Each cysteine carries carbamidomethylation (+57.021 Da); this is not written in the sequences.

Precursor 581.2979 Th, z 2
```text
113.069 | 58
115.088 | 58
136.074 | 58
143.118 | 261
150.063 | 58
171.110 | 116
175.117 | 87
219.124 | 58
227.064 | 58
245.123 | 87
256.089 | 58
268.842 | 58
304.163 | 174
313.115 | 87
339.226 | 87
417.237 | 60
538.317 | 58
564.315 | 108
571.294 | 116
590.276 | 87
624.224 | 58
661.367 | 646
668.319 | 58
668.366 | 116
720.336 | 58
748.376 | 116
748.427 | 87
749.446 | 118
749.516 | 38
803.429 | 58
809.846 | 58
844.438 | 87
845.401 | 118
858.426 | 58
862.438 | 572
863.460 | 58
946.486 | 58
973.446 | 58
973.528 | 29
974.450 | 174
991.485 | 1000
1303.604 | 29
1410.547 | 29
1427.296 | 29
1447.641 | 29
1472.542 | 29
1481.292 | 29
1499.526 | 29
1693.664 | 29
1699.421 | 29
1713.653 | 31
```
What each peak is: 143.118 is a2, 171.110 is b2, 175.117 is y1, 304.163 is y2, 564.315 is y4, 661.367 is y5, 844.438 is y7-H2O, 845.401 is y7-NH3, 858.426 is b8, 862.438 is y7, 974.450 is y8-NH3, 991.485 is y8
Candidates:
  AVENSPFLER: 0.99
Molecular formula: C51H80N14O17 | Precursor error: -1.2 ppm | Measured neutral mass: 1160.581 Da

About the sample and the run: Sample details: organism: Hordeum vulgare; strain: Golden Promise; material: embryo; extract: phosphopeptide enrichment (HAMMOC, titania). Proteolysis: trypsin. The experiment used TripleTOF 5600 as its mass spectrometer.